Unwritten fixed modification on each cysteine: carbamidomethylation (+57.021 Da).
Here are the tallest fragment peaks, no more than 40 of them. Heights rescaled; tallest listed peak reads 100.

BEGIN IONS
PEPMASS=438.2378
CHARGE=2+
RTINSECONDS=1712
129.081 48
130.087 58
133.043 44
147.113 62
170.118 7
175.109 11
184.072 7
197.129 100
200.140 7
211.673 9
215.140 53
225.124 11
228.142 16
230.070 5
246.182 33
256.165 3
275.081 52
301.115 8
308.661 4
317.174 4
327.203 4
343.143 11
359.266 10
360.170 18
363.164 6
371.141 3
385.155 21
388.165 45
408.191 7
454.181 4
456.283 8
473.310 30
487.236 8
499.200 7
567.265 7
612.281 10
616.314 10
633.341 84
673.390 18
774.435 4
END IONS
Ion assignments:
147.113  y1
246.182  y2
359.266  y3
473.310  y4
633.341  y5
317.174  y5²⁺
130.087  y1-NH3
456.283  y4-NH3
616.314  y5-NH3
308.661  y5-NH3²⁺
225.124  b2-H2O
385.155  b3-H2O
499.200  b4-H2O
612.281  b5-H2O
215.140  a2
275.081  int(CN)
327.203  int(NIV)
388.165  int(ICN)
487.236  int(CNIV)
133.043  Imm-C(cam)
Rank 1: EICNIVK (prob. 99%)
Elemental formula: C37H66N10O12S
Calculated monoisotopic mass: 874.4582 Da
Bond coverage: 5 of 6
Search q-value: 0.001
Order not shown by the fragments: E1-I2

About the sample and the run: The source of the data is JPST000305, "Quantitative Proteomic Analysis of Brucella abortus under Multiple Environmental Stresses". organism=Brucella abortus. Sample conditions: strain: 104-M; material: cells. Peptides were generated by digestion with trypsin. Mass spectrometer: Q Exactive.